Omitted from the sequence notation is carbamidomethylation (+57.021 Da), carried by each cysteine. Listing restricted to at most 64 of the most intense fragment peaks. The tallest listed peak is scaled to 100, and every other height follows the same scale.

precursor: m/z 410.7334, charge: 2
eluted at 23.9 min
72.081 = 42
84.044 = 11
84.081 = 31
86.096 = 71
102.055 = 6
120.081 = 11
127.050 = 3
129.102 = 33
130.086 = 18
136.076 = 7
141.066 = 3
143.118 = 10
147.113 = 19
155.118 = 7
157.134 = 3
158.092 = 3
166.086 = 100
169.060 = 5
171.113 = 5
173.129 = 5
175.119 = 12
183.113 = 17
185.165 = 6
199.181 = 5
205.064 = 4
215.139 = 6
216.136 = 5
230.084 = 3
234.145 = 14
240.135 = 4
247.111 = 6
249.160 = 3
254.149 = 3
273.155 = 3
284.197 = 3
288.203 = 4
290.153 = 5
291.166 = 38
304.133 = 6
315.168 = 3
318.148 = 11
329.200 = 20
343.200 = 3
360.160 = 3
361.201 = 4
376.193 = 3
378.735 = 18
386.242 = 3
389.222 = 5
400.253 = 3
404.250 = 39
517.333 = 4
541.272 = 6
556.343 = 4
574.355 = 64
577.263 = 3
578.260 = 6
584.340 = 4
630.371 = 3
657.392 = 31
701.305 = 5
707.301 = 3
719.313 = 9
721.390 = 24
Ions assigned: 72.08 -> imm. V, 84.08 -> imm. K-NH3, 86.10 -> imm. L/I, 129.10 -> y1-H2O, 130.09 -> y1-NH3, 143.12 -> int. GI-CO, 147.11 -> y1, 171.11 -> int. GI, 183.11 -> b2-CH4SO, 205.06 -> int. M[+15.9949]G, 216.14 -> y2-H2O, 234.15 -> y2, 240.14 -> b3-CH4SO, 247.11 -> b2, 273.16 -> y3-H2O, 284.20 -> int. GIL, 291.17 -> y3, 304.13 -> b3, 318.15 -> int. M[+15.9949]GI, 329.20 -> y7-CH4SO²⁺, 361.20 -> y7²⁺, 378.74 -> precursor-CH4SO²⁺, 386.24 -> y4-H2O, 404.25 -> y4, 517.33 -> y5, 556.34 -> y6-H2O, 574.36 -> y6, 657.39 -> y7-CH4SO, 721.39 -> y7
Assignment: VM[+15.9949]GILGSK
Conf.: 99%
Mods: oxidation on M2
Formula: C35H65N9O11S
Matched intensity: 67%
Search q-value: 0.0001
From protein: Bifunctional aspartokinase/homoserine dehydrogenase 1 (KIW84_071920, A0A9D4ZWH6)
Protein positions: 593-600

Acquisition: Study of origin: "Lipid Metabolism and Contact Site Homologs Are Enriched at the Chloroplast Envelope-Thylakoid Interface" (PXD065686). The sample derives from Lathyrus oleraceus. Conditions of this sample: material: chloroplast membrane fraction; extract: sucrose gradient membrane fraction, in-gel tryptic digest. Digested with trypsin. Analysis was carried out on Orbitrap Eclipse.